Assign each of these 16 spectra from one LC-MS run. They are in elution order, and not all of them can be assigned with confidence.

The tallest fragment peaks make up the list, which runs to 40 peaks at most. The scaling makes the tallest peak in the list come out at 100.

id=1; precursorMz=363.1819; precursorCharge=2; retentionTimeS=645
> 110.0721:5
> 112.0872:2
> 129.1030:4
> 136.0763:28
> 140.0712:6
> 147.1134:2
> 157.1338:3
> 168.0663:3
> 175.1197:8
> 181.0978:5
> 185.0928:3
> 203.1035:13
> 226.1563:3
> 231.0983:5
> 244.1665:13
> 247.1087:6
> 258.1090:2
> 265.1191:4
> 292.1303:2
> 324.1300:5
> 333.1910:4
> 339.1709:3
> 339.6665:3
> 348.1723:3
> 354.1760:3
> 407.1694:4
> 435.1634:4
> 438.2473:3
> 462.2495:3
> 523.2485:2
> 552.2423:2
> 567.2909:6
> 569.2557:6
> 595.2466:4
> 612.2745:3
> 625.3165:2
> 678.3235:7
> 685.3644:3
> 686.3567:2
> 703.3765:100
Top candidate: IAGEASR plus a sodium ion in place of a proton (+21.982 Da), site not determined, probability 0.40
Fragment annotation: 175.12 y1, 333.19 y3, 612.27 y6, 595.25 y6-NH3, 157.13 a2, 354.18 p-H2O²⁺, 112.09 Imm-R-NH3

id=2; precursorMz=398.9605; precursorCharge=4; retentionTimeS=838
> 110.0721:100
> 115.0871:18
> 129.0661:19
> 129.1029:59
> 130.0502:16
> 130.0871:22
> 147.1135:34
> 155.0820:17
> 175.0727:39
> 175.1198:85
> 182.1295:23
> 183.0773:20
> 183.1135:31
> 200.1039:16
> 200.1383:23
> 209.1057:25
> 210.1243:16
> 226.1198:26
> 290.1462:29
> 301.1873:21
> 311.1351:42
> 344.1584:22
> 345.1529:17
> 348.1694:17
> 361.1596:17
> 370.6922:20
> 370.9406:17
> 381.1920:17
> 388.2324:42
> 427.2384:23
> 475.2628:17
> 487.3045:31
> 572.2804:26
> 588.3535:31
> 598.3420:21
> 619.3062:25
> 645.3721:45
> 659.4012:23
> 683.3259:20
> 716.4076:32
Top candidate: LPQQTGDHAGIK(cam)DR, probability 0.75
Fragment annotation: 175.12 y1, 290.15 y2, 475.26 y3, 588.35 y4, 645.37 y5, 716.41 y6, 427.24 y7²⁺, 370.69 y13⁴⁺, 619.31 y11-NH3²⁺, 683.33 y12-NH3²⁺, 110.07 Imm-H, 370.94 y13⁴⁺+i

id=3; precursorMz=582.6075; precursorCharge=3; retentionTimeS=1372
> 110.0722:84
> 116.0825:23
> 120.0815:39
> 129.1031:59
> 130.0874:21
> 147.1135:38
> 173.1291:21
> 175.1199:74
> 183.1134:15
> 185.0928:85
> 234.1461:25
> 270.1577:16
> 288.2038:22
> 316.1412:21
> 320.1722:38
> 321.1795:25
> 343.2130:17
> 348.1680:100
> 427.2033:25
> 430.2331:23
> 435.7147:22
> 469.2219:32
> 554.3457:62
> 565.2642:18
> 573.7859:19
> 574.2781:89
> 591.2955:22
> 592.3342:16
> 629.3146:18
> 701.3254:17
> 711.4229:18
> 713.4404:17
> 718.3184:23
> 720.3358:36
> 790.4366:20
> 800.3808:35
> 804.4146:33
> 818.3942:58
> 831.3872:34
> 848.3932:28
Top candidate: HAK(cam)EGNGFQEETWR, probability 0.20; or H(cam)AKEGNGFQEETWR, probability 0.05; or (cam)-HAKEGNGFQEETWR, probability 0.05
Same sequence; the site is what is uncertain.
Fragment annotation, assuming the first: 175.12 y1, 591.30 y4, 720.34 y5, 848.39 y6, 110.07 Imm-H, 120.08 Imm-F

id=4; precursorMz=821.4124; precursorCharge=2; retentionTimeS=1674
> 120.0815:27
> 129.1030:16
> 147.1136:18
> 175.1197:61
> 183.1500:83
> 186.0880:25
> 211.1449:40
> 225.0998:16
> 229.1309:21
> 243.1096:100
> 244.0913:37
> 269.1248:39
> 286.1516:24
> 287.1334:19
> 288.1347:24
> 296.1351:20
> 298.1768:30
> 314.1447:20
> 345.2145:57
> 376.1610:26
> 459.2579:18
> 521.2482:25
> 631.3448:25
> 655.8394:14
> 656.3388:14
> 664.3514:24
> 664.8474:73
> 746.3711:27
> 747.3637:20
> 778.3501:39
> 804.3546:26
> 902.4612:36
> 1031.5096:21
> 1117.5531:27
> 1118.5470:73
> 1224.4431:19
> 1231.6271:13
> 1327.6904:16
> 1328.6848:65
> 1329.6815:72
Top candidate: ANGAPISQ(deam)GVDTANPTK, probability 0.99
Theoretical neutral mass: 1640.8006 Da | Bonds covered: 12 of 16
Fragment annotation: 147.11 y1, 345.21 y3, 459.26 y4, 631.34 y6, 746.37 y7, 902.46 y9, 1031.51 y10, 1118.55 y11, 1231.63 y12, 1328.68 y13, 664.85 y13²⁺, 186.09 b2, 243.11 b3, 314.14 b4, 129.10 y1-H2O, 655.84 y13-H2O²⁺, 225.10 b3-H2O, 296.14 b4-H2O, 286.15 a4, 183.15 internal PI-CO, 211.14 internal PI, 298.18 internal PIS, 656.34 y13-H2O²⁺+i, 1329.68 y13+i

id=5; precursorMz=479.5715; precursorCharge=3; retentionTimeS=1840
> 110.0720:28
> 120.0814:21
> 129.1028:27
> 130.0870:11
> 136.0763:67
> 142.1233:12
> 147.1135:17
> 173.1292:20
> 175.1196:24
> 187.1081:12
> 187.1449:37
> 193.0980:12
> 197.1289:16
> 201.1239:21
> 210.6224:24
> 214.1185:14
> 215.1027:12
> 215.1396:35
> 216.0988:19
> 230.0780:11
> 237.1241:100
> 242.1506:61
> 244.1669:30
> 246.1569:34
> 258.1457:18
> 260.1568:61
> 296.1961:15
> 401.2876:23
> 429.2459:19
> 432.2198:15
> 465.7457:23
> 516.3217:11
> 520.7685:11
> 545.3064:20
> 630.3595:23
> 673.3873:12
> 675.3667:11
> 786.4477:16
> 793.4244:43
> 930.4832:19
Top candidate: TYNQHYNN(deam)LLR, probability 0.95
Theoretical neutral mass: 1435.6844 Da | Bonds covered: 6 of 10 | Taxon: Homo sapiens
Fragment annotation: 175.12 y1, 401.29 y3, 516.32 y4, 630.36 y5, 793.42 y6, 930.48 y7, 465.75 y7²⁺, 237.12 a2, 110.07 Imm-H, 136.08 Imm-Y

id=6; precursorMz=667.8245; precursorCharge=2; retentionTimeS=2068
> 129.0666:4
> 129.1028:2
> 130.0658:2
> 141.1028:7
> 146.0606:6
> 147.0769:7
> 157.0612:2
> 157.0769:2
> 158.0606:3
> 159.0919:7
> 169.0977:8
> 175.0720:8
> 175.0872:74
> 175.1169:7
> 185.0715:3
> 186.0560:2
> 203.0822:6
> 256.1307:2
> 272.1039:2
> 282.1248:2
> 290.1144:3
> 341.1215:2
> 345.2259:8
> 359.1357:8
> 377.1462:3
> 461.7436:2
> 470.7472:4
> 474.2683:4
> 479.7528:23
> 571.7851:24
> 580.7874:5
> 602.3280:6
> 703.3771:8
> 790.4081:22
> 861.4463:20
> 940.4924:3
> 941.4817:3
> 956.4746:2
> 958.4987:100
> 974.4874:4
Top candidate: SSW(ox)PASTQEGLR, probability 0.75
Fragment annotation: 175.12 y1, 345.23 y3, 474.27 y4, 602.33 y5, 703.38 y6, 790.41 y7, 861.45 y8, 958.50 y9, 479.75 y9²⁺, 580.79 y10²⁺, 175.07 b2, 377.15 b3, 940.49 y9-H2O, 470.75 y9-H2O²⁺, 571.79 y10-H2O²⁺, 157.06 b2-H2O, 359.14 b3-H2O, 147.08 a2, 141.10 internal PA-CO, 169.10 internal PA, 256.13 internal PAS, 272.10 internal SW(ox)-H2O, 290.11 internal SW(ox), 159.09 Imm-W

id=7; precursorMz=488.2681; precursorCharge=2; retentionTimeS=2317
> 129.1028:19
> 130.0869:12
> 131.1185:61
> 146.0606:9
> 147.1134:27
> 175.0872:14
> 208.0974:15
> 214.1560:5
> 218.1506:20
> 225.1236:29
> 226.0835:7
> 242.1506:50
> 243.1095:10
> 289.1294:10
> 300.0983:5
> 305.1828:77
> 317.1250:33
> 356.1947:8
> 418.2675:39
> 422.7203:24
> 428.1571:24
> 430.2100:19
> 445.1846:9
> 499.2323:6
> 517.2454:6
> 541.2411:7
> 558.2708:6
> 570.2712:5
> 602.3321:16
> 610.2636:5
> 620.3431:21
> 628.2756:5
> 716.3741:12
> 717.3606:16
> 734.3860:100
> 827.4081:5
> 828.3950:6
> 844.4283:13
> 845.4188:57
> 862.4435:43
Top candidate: IQNW(ox)LSAK, probability 0.90
Theoretical neutral mass: 974.5185 Da | Bonds covered: 7 of 7 | Taxon: Homo sapiens
Fragment annotation: 147.11 y1, 218.15 y2, 305.18 y3, 418.27 y4, 620.34 y5, 734.39 y6, 862.44 y7, 242.15 b2, 356.19 b3, 558.27 b4, 129.10 y1-H2O, 130.09 y1-NH3, 602.33 y5-H2O, 716.37 y6-H2O, 717.36 y6-NH3, 844.43 y7-H2O, 845.42 y7-NH3, 422.72 y7-H2O²⁺, 225.12 b2-NH3, 541.24 b4-NH3, 214.16 a2, 243.11 internal QN, 289.13 internal NW(ox)-CO, 317.13 internal NW(ox), 430.21 internal NW(ox)L, 445.18 internal QNW(ox), 517.25 internal NW(ox)LS

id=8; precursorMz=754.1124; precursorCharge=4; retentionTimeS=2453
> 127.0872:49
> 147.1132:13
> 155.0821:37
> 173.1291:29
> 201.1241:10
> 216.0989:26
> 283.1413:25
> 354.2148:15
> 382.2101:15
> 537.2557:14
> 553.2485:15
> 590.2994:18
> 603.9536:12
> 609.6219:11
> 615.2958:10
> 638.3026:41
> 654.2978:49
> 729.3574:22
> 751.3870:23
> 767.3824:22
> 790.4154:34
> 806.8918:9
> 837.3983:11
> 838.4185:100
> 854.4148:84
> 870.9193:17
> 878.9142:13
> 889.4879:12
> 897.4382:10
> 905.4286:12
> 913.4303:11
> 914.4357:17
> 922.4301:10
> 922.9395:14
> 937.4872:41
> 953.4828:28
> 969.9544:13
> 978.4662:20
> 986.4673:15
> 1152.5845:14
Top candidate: GPQVYTM(ox)APPK(cam)EEMTQSQVSITC(cam)MVK, probability 0.20; or GPQVYTM(ox)APPKEEM(cam)TQSQVSITC(cam)MVK, probability 0.05
Same sequence; the site is what is uncertain.
Fragment annotation, assuming the first: 147.11 y1, 537.26 y4, 638.30 y5, 751.39 y6, 838.42 y7, 937.49 y8, 1152.58 y10, 978.47 y16²⁺, 155.08 b2, 283.14 b3, 382.21 b4, 969.95 y16-NH3²⁺, 729.36 b7-CH4SO, 922.43 b16-H2O²⁺, 127.09 a2, 354.21 a4, 173.13 internal SI-CO, 201.12 internal SI, 216.10 internal QS, 922.94 b16-H2O²⁺+i

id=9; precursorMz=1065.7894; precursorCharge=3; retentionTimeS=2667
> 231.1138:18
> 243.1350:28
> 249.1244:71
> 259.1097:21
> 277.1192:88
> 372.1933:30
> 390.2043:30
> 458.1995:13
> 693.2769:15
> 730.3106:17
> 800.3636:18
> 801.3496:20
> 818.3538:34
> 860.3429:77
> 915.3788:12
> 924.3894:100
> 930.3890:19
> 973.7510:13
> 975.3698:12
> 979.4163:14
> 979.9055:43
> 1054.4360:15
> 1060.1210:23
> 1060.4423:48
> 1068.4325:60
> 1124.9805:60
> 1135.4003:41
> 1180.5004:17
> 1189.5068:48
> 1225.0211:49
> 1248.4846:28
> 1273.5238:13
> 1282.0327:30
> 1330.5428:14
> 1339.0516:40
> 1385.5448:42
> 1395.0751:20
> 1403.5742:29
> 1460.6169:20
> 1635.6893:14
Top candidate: EFLENNAELC(cam)QPDHIHIC(cam)DGSEEEN(-nh3)GR, probability 0.70
Fragment annotation: 458.20 y4, 860.34 y8, 975.37 y9, 1135.40 y10, 1248.48 y11, 1385.54 y12, 693.28 y12²⁺, 1635.69 y14, 924.39 y16²⁺, 1068.43 y18²⁺, 1124.98 y19²⁺, 1189.51 y20²⁺, 1225.02 y21²⁺, 1282.03 y22²⁺, 1339.05 y23²⁺, 1403.57 y24²⁺, 973.75 y25³⁺, 277.12 b2, 390.20 b3, 915.38 y16-H2O²⁺, 979.42 y17-H2O²⁺, 979.91 y17-NH3²⁺, 1180.50 y20-H2O²⁺, 1273.52 y22-NH3²⁺, 1330.54 y23-NH3²⁺, 1395.08 y24-NH3²⁺, 259.11 b2-H2O, 372.19 b3-H2O, 730.31 b6-NH3, 800.36 b7-H2O, 801.35 b7-NH3, 930.39 b8-NH3, 249.12 a2, 1060.12 p-NH3³⁺, 243.14 internal LE

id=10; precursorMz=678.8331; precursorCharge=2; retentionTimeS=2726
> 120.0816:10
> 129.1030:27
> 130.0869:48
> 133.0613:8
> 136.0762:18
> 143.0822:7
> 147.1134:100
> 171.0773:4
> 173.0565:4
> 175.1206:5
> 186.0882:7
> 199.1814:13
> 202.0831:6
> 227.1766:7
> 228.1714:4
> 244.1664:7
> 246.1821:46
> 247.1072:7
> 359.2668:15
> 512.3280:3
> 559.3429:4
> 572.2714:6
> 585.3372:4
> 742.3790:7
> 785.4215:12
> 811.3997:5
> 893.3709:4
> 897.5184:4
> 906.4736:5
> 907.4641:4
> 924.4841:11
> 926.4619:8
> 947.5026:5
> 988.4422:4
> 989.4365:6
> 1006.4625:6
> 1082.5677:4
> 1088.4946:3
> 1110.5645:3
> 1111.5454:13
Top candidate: REIISFGSGYGGN, probability 0.60
Fragment annotation: 133.06 y1, 247.11 y3, 512.33 b4, 947.50 b9, 1110.56 b10, 173.06 y2-NH3, 785.42 b7-H2O, 1082.57 a10, 120.08 Imm-F, 136.08 Imm-Y

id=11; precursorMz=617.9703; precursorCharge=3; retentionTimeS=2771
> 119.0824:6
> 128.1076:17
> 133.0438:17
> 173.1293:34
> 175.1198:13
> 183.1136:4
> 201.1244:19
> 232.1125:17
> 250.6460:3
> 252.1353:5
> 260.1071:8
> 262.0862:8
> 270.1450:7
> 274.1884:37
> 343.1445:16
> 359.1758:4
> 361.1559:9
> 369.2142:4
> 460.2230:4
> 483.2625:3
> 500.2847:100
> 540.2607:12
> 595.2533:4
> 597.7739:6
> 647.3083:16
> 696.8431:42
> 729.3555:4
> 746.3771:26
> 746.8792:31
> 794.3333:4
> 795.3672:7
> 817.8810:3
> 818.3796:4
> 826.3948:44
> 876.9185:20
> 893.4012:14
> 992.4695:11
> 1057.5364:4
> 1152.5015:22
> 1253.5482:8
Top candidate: VTC(cam)VVVDISQNDPEVR with a sodium ion in place of a proton (+21.982 Da) (unlocalised), probability 0.90
Fragment annotation: 175.12 y1, 274.19 y2, 500.28 y4, 250.65 y4²⁺, 729.36 y6, 1057.54 y9, 597.77 y10²⁺, 647.31 y11²⁺, 696.84 y12²⁺, 746.38 y13²⁺, 826.39 y14²⁺, 876.92 y15²⁺, 201.12 b2, 361.16 b3, 460.22 b4, 795.37 b7, 483.26 y4-NH3, 817.88 y14-NH3²⁺, 183.11 b2-H2O, 343.14 b3-H2O, 173.13 a2, 232.11 internal C(cam)V-CO, 260.11 internal C(cam)V, 262.09 internal TC(cam), 359.18 internal C(cam)VV, 133.04 Imm-C(cam), 746.88 y13²⁺+i, 818.38 y14-NH3²⁺+i

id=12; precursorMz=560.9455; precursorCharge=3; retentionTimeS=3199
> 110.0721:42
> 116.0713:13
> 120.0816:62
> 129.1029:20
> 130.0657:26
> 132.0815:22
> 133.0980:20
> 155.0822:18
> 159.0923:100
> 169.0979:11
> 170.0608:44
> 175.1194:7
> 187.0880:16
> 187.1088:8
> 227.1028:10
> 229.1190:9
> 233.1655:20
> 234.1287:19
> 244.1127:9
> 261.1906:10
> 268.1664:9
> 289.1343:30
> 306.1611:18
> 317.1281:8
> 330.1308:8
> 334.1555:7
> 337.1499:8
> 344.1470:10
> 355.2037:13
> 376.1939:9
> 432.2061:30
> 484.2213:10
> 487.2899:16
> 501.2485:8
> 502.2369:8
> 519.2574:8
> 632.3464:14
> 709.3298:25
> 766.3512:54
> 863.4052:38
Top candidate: EGK(cam)FLWPGFGENSR, probability 0.40; or (cam)-EGKFLWPGFGENSR, probability 0.30; or E(cam)GKFLWPGFGENSR, probability 0.05
Same sequence; the site is what is uncertain.
Fragment annotation, assuming the first: 175.12 y1, 376.19 y3, 709.33 y6, 766.35 y7, 863.41 y8, 432.21 y8²⁺, 519.26 b4, 632.35 b5, 501.25 b4-H2O, 502.24 b4-NH3, 155.08 internal PG, 120.08 Imm-F, 159.09 Imm-W

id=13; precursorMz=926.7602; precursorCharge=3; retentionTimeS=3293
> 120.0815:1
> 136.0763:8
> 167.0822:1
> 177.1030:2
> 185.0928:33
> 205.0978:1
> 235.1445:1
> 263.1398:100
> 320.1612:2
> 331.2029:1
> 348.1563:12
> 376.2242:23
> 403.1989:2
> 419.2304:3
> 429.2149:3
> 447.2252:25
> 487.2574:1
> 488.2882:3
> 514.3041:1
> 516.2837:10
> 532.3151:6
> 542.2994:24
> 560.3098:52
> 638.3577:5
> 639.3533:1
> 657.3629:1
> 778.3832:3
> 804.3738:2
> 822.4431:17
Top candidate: GFYPPDIYTEWK(cam)M(ox)NGQPQENYK, probability 0.20; or GFYPPDIYTEW(ox)K(cam)MNGQPQENYK, probability 0.05
Same sequence; the site is what is uncertain.
Fragment annotation, assuming the first: 778.38 y6, 804.37 y19³⁺, 205.10 b2, 177.10 a2, 120.08 Imm-F, 136.08 Imm-Y

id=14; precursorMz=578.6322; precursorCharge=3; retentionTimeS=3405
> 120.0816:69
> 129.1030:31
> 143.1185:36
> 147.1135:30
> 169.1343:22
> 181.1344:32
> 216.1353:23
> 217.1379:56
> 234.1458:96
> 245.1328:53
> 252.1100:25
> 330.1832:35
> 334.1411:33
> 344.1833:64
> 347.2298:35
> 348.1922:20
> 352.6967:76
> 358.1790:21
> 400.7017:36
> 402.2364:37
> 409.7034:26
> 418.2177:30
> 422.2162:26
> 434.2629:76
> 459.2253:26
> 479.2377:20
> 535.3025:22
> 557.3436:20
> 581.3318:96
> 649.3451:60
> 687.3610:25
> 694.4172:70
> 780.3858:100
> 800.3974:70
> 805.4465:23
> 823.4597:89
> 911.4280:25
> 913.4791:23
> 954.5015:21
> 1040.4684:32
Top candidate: GLGH(cam)INMMELFSISK, probability 0.50; or (cam)-GLGHINMMELFSISK, probability 0.20
Same sequence; the site is what is uncertain.
Fragment annotation, assuming the first: 147.11 y1, 234.15 y2, 347.23 y3, 434.26 y4, 581.33 y5, 694.42 y6, 823.46 y7, 954.50 y8, 422.22 b4, 535.30 b5, 649.35 b6, 780.39 b7, 911.43 b8, 1040.47 b9, 129.10 y1-H2O, 216.14 y2-H2O, 805.45 y7-H2O, 143.12 a2, 252.11 internal GH(cam), 330.18 internal LFS-H2O, 348.19 internal LFS, 479.24 internal GH(cam)IN, 120.08 Imm-F

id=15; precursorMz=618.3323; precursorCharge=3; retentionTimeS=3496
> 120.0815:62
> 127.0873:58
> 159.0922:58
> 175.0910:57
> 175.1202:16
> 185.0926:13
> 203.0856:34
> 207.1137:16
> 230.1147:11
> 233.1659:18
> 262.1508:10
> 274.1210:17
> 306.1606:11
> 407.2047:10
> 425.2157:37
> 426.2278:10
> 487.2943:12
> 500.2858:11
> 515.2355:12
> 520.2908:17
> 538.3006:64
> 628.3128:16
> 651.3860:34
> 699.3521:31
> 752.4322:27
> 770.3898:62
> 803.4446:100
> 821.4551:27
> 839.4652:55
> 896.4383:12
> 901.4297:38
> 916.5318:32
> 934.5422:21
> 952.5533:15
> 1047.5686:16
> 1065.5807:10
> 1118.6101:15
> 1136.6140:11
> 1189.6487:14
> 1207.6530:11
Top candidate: AMTT(-h2o)GAIAAMLSTILYSR, probability 0.45; or AMT(-h2o)TGAIAAMLSTILYSR, probability 0.40
Same sequence; the site is what is uncertain.
Taxon: Homo sapiens
Fragment annotation, assuming the first: 175.12 y1, 262.15 y2, 425.22 y3, 538.30 y4, 651.39 y5, 752.43 y6, 839.47 y7, 952.55 y8, 203.09 b2, 515.24 b6, 628.31 b7, 699.35 b8, 770.39 b9, 901.43 b10, 407.20 y3-H2O, 520.29 y4-H2O, 821.46 y7-H2O, 934.54 y8-H2O, 1065.58 y9-H2O, 1136.61 y10-H2O, 1207.65 y11-H2O, 175.09 a2, 185.09 internal TT(-h2o), 274.12 internal AAM

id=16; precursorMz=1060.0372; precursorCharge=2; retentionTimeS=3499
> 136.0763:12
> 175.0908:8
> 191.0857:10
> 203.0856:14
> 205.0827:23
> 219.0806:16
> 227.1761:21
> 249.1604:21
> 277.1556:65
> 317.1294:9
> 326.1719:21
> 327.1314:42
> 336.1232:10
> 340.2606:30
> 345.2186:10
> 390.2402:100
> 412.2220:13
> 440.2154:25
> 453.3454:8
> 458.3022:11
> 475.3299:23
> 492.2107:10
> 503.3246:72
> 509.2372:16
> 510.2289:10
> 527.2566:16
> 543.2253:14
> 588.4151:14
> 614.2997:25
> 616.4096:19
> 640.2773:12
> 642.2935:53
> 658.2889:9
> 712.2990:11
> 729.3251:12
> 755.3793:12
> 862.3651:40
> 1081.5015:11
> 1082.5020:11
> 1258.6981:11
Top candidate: LYILLPLDC(cam)GVPDNLSMAD, probability 0.90
Theoretical neutral mass: 2118.0377 Da | Bonds covered: 7 of 18 | Taxon: Homo sapiens
Fragment annotation: 205.08 y2, 336.12 y3, 862.37 y8, 277.16 b2, 390.24 b3, 503.32 b4, 616.41 b5, 249.16 a2, 475.33 a4, 588.42 a5, 175.09 internal MA-CO, 191.09 internal SM-CO, 203.09 internal MA, 219.08 internal SM, 227.18 internal IL, 317.13 internal C(cam)GV, 326.17 internal PLD, 327.13 internal PDN, 340.26 internal ILL, 440.22 internal PDNL, 543.23 internal PLDC(cam)G, 642.29 internal PLDC(cam)GV, 658.29 internal PDNLSM, 136.08 Imm-Y

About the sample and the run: Taxon: Homo sapiens. The digestion used trypsin. Run on Q Exactive, fragmented with HCD.